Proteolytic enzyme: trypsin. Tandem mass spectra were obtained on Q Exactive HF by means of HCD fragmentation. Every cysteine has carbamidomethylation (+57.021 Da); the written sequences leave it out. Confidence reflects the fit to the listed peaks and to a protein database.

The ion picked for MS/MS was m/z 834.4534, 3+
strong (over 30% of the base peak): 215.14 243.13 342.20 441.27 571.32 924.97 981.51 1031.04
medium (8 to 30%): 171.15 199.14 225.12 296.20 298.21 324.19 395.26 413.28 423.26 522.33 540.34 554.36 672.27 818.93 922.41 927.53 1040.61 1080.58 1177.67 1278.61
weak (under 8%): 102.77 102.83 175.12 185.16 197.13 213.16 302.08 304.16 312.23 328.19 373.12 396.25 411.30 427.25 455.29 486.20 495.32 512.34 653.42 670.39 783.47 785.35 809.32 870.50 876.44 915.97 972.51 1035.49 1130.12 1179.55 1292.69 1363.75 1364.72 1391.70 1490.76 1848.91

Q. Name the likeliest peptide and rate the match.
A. ELVVVLPDCLADHIGSLVPGIER
How sure: confident
Lower-ranked matches: none close

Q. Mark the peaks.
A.
175.12: y(1)+ +R
304.16: y(2)+ +E
571.32: y(5)+ +PGI
670.39: y(6)+ +V
783.47: y(7)+ +L
870.50: y(8)+ +S
927.53: y(9)+ +G
1040.61: y(10)+ +I
1177.67: y(11)+ +H
1292.69: y(12)+ +D
818.93: y(15)++ +CLA
876.44: y(16)++ +D
1848.91: y(17)+ +P
924.97: y(17)++
981.51: y(18)++ +L
1031.04: y(19)++ +V
1080.58: y(20)++ +V
1130.12: y(21)++ +V
243.13: b(2)+ +EL
342.20: b(3)+ +V
441.27: b(4)+ +V
540.34: b(5)+ +V
653.42: b(6)+ +L
915.97: y(17)-H2O++
972.51: y(18)-H2O++
225.12: b(2)-H2O+
324.19: b(3)-H2O+
423.26: b(4)-H2O+
522.33: b(5)-H2O+
215.14: a(2)+
413.28: a(4)+
512.34: a(5)+
171.15: int. VV-CO
185.16: int. LV-CO
197.13: int. VP
199.14: int. VV
213.16: int. LV
298.21: int. VVV
312.23: int. LVV
373.12: int. PDC
411.30: int. LVVV
486.20: int. LPDC
672.27: int. PDCLAD

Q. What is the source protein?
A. Cullin-associated NEDD8-dissociated protein 1 (CAND1, Q8L5Y6), residues 453 to 475; it is shared, with other genes numbering 4.

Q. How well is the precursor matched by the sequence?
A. The deviation from the calculated m/z of 834.4526 is +1.0 ppm.

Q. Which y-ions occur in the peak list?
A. y1, y2, y5, y6, y7, y8, y9, y10, y11, y12, y15, y16, y17, y18, y19, y20 and y21.

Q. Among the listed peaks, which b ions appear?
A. b2, b3, b4, b5 and b6.